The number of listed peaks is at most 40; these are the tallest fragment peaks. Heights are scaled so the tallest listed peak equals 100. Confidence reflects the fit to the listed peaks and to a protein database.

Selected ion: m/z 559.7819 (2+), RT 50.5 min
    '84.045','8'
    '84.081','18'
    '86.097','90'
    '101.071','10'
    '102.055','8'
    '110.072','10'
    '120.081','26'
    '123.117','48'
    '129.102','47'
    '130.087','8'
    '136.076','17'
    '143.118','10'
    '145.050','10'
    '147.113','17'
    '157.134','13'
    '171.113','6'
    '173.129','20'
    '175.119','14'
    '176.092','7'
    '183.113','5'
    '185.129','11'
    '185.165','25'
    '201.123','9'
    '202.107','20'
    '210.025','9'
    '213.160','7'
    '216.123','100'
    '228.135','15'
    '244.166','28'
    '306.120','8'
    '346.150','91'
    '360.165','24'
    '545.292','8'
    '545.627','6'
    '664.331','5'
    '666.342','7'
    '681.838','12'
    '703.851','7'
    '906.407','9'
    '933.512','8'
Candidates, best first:
- IVDMC[Propionamide]IEPK, probability 0.35
Measured neutral mass: 1117.549 Da
Fragment annotation:
86.097: imm. L/I
129.102: y1-H2O
244.166: y2
185.165: a2
84.081: imm. K-NH3
147.113: y1
906.407: y7
84.045: imm. E-H2O
130.087: y1-NH3
102.055: imm. E
213.160: b2

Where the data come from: The sample material stems from Ectocarpus siliculosus. Sample details: strain: Ec32; material: histones from isolated nuclei; extract: acid-extracted histones, SDS-PAGE gel band, protease digest. Digestion enzyme: trypsin. Spectra were acquired by HCD fragmentation; the instrument was Q Exactive HF-X.